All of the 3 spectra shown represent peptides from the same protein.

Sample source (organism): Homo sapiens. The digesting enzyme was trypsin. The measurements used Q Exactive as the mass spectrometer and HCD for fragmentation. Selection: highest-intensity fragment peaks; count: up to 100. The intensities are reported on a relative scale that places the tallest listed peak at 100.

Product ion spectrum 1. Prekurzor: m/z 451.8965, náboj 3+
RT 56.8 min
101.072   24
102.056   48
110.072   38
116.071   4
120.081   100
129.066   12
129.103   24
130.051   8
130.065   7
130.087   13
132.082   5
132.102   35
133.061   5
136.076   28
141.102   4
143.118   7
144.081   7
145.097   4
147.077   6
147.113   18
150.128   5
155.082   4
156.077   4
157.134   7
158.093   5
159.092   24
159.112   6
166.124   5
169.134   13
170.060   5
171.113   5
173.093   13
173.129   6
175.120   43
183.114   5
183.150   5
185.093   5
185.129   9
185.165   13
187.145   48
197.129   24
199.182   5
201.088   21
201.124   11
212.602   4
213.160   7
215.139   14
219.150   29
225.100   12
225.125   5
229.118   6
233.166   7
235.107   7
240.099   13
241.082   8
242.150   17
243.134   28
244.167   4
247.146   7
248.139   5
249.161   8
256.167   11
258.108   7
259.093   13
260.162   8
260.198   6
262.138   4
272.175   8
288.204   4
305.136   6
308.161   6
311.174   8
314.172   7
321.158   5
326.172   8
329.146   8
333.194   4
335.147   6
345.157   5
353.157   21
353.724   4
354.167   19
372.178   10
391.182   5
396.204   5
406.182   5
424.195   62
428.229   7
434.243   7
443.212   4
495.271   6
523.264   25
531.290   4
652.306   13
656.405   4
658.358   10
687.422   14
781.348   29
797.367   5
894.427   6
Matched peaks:
imm. Q	101.07
imm. E	102.06
imm. H	110.07
y1	132.10
b4^2	212.60
b2	225.10
y2-18	242.15
y2-17	243.13
y2	260.16
b5^2	262.14
int(ELA)	314.17
int(AEQ)	329.15
b3-18	335.15
b3	353.16
y3-17	372.18
b7^2	391.18
b4-18	406.18
b4	424.20
y4-17	443.21
a5	495.27
b5	523.26
b6	652.31
b7	781.35
b8	894.43
Candidate: HSQAVEELAEQL
Confidence: confident

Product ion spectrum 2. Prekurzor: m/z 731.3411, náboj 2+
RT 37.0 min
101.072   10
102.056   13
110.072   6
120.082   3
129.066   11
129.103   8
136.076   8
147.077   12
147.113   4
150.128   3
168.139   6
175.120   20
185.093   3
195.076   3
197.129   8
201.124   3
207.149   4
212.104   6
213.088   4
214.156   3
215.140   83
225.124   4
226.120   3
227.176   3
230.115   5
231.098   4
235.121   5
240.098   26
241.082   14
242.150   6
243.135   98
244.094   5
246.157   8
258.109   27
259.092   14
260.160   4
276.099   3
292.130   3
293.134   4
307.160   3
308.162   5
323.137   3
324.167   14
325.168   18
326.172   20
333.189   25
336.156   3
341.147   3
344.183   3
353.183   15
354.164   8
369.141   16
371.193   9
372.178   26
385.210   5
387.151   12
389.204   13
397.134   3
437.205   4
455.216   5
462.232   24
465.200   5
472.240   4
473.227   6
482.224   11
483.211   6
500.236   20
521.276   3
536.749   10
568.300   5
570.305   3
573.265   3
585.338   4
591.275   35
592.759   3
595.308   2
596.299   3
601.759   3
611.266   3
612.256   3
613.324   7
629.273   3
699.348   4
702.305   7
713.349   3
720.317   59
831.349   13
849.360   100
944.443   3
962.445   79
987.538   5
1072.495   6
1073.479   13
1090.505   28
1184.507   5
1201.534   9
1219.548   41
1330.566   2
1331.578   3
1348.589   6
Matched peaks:
imm. Q	101.07
imm. E	102.06
y1	175.12
int(QL-28)	214.16
a2	215.14
b2-18	225.12
int(EQ-28)	230.12
int(EE-28)	231.10
int(EQ-18)	240.10
int(EE-18)	241.08
int(QL)	242.15
b2	243.14
y2	246.16
int(EQ)	258.11
int(EE)	259.09
y3	333.19
a3	344.18
int(EQL-18)	353.18
b3-18	354.16
int(EEQ-18)	369.14
int(EQL)	371.19
b3	372.18
int(EEQ)	387.15
y4	462.23
a4	472.24
b4-18	482.22
b4-17	483.21
b4	500.24
y9-18^2	536.75
y5-18	573.27
y5	591.28
b5-18	595.31
b5-17	596.30
y10-17^2	601.76
b5	613.32
y6-18	702.31
y6	720.32
y7-18	831.35
y7	849.36
y8-18	944.44
y8	962.45
y9-18	1072.50
y9-17	1073.48
y9	1090.51
y10-18	1201.53
y10	1219.55
y11	1348.59
Candidate: LEEQLEEEESAR
Confidence: confident

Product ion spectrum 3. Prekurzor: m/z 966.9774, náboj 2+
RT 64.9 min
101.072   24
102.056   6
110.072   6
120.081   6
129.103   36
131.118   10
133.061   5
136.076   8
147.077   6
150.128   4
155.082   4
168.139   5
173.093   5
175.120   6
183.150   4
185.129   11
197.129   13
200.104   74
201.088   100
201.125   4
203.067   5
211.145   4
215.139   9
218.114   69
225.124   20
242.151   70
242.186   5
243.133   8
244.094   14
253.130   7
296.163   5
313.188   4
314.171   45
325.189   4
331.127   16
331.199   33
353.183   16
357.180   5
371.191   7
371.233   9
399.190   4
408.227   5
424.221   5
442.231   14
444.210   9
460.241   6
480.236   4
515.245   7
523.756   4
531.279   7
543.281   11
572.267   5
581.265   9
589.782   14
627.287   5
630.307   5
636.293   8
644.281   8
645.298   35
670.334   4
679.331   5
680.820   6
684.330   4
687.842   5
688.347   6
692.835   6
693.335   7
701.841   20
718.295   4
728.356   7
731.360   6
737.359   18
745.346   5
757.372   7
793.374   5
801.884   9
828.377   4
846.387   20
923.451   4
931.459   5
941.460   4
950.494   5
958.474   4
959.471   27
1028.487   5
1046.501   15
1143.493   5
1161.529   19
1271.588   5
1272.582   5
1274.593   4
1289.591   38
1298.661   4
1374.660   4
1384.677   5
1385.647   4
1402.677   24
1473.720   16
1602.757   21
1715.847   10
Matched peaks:
imm. Q	101.07
imm. E	102.06
int(IA)	185.13
y2-18	200.10
y2-17	201.09
int(LS)	201.13
int(DS)	203.07
int(LE-28)	215.14
y2	218.11
int(LE-18)	225.12
int(QI)	242.15
b2	242.19
int(LE)	243.13
int(DQ)	244.09
y3-18	313.19
y3-17	314.17
int(SDQ)	331.13
y3	331.20
int(ELQ-18)	353.18
int(DQI)	357.18
int(ELQ)	371.19
b3	371.23
y4-18	442.23
int(LSDQ)	444.21
y4	460.24
b9^2	480.24
b10-17^2	515.25
b10^2	523.76
y5	531.28
b5	543.28
b11-18^2	572.27
b11^2	581.27
b6	630.31
b12-18^2	636.29
b12^2	645.30
b13-18^2	692.84
b13-18^2+i	693.34
b13^2	701.84
b14-18^2	728.36
b7	731.36
b14^2	737.36
b15-17^2	793.37
b15^2	801.88
b8-18	828.38
b8	846.39
b9-18	941.46
b9	959.47
b10-18	1028.49
b10	1046.50
b11	1161.53
b12-18	1271.59
b12-18+i	1272.58
b12	1289.59
b13-17	1385.65
b13	1402.68
b14	1473.72
b15	1602.76
b16	1715.85
Candidate: KLEGDSTDLSDQIAELQA
Confidence: confident

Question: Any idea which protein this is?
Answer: Myosin-9 (MYH9, P35579).